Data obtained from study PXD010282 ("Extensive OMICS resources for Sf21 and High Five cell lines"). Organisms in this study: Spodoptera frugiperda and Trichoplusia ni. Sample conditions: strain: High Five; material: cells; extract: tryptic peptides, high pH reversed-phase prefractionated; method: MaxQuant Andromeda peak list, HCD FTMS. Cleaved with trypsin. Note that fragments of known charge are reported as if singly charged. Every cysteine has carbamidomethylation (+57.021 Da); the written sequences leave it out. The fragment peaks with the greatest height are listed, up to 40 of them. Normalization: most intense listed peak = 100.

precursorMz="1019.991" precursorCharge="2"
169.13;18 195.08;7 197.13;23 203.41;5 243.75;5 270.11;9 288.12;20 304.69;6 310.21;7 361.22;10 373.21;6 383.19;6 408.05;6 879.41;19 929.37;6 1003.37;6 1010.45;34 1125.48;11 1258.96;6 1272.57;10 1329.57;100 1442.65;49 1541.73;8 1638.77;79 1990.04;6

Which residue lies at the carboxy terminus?
Arginine, R.

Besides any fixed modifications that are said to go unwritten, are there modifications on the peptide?
Modifications to report: none.

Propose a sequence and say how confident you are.
ETGLPVIGFDMGGTSTDVSR
Conf.: 0.99

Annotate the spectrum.
169.13 int(PV-CO) | 197.13 int(PV) | 270.11 b3-H2O+ | 288.12 b3+ | 310.21 int(LPV) | 361.22 y3+ | 383.19 b4-H2O+ | 879.41 y9+ | 1010.45 y10+ | 1125.48 y11+ | 1272.57 y12+ | 1329.57 y13+ | 1442.65 y14+ | 1541.73 y15+ | 1638.77 y16+

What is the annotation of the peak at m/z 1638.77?
The peak at m/z 1638.77 is assigned to y16+, which represents the last 16 residues (PVIGFDMGGTSTDVSR), charge 1+.

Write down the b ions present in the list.
b3.

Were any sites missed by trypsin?
None present.